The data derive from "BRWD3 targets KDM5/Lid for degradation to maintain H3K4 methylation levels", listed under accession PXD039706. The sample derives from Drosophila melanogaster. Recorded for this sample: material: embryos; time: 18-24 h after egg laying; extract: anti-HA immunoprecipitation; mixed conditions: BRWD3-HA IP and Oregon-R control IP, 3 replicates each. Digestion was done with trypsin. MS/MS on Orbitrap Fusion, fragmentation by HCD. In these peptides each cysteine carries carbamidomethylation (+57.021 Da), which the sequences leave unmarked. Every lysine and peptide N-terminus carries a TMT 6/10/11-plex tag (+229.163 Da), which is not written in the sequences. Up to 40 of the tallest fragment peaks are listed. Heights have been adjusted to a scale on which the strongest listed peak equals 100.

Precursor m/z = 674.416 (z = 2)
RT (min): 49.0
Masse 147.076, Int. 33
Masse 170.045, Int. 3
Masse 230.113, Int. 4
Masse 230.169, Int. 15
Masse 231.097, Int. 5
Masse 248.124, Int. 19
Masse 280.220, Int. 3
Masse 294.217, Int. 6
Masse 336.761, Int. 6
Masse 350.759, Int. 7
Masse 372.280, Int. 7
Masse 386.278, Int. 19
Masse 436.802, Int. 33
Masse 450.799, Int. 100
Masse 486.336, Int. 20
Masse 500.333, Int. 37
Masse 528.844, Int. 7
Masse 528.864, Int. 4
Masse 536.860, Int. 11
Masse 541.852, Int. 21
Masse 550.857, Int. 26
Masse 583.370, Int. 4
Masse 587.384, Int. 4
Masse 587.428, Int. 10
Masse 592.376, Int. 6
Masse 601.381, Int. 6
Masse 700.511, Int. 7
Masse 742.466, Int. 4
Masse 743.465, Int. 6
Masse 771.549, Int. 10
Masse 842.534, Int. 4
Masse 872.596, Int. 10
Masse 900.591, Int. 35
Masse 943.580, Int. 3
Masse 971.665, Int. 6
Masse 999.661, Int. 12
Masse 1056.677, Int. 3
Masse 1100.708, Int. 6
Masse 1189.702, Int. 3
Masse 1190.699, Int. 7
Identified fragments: y1 at 147.076; y2-H2O at 230.113; cleaved tag at 230.169; y2-NH3 at 231.097; y2 at 248.124; b4^2 at 450.799; b5^2 at 500.333; b6-H2O^2 at 541.852; b6^2 at 550.857; b1 at 587.428; b7-H2O^2 at 592.376; b7^2 at 601.381; b2 at 700.511; b3 at 771.549; a4 at 872.596; b4 at 900.591; a5 at 971.665; b5 at 999.661; b6 at 1100.708
Matches:
1. KLAEVTTQ (99%)
Theoretical neutral mass: 1346.8175 Da
Explained intensity: 69%
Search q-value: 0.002
Residues whose order the peaks leave open: none